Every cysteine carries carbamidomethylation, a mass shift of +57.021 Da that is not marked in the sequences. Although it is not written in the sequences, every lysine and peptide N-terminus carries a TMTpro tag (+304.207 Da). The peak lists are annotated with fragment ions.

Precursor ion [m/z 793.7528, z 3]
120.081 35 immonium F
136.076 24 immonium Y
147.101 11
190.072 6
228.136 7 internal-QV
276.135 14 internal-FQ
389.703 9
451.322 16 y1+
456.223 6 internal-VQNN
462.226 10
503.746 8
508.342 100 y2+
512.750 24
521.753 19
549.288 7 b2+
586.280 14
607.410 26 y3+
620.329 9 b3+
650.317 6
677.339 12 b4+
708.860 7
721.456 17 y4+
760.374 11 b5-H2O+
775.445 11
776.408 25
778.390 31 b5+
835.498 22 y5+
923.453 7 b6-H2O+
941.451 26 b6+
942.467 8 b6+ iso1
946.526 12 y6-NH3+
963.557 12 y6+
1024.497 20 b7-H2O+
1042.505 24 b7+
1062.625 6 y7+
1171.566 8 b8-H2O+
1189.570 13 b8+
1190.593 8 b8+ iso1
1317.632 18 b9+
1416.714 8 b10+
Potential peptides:
#1 Q(+0.98)DAGTYTFQVQNNVGK | confident, 98%
Modifications: deamidation on Q1; Theoretical neutral mass: 2378.2363 Da; Matched intensity: 77%

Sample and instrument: The sample comes from Homo sapiens. Enzymatic digestion was performed using trypsin. The fragmentation method was HCD, and the measurements were made on Orbitrap Exploris 480.